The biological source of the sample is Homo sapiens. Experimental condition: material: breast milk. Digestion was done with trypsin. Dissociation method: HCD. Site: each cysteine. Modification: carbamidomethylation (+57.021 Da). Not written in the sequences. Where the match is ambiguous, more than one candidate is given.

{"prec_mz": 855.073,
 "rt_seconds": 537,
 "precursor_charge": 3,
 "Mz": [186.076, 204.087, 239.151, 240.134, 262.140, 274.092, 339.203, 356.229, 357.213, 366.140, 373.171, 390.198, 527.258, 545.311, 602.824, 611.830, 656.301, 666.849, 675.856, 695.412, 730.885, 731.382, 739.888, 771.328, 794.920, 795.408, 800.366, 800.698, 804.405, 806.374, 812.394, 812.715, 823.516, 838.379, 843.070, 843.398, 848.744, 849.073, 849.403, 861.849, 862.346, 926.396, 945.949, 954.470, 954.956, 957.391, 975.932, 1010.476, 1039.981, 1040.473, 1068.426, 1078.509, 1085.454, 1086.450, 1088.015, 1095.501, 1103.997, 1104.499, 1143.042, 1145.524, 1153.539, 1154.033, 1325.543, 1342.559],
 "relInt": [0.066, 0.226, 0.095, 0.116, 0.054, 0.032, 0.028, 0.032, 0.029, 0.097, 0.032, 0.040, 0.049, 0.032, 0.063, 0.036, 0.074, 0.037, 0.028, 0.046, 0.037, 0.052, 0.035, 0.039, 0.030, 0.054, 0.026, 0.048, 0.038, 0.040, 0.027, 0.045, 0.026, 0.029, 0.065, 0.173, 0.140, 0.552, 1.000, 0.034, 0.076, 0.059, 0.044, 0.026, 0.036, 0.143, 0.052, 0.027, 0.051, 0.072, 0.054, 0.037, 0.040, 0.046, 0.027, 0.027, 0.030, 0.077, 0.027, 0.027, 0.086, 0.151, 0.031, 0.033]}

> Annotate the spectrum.
y2 +DK: 262.140
y3 +Q: 390.198
y4 +H: 527.258
y5 +E: 656.301
y6 +D: 771.328
y8 +GE: 957.391
y9 +Q: 1085.454
y11 +Q[Deamidated]Q: 1342.559
y14++ +HED: 862.346
y15++ +K: 926.396
y16++ +V: 975.932
y17++ +K: 1039.981
y18++ +E: 1104.499
y19++ +V: 1154.033
y20+++ +K: 812.394
b3 +QKV: 356.229
b11++: 675.856
b12++ +Q: 739.888
b16++: 954.470
y3-NH3: 373.171
y9-NH3: 1068.426
y11-NH3: 1325.543
y18-H2O++: 1095.501
y19-NH3++: 1145.524
b2-H2O: 239.151
b2-NH3: 240.134
b3-NH3: 339.203
b6-NH3: 695.412
b7-NH3: 823.516
b9-NH3++: 545.311
b10-NH3++: 602.824
b11-H2O++: 666.849
b12-H2O++: 730.885
b12-NH3++: 731.382
b13-H2O++: 794.920
b13-NH3++: 795.408
b16-NH3++: 945.949
b17-NH3++: 1010.476
b18-H2O++: 1078.509
b19-NH3++: 1143.042
precursor-H2O+++: 849.073
precursor-NH3+++: 849.403
internal KVE: 357.213
y9 iso1: 1086.450

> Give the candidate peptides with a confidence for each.
QKVEKVKHEDQ[Deamidated]QQGEDEHQDK
P(correct): 85%
Competing matches: QKVEKVKHEDQQ[Deamidated]QGEDEHQDK (10%)
The doubt is over which residue is modified.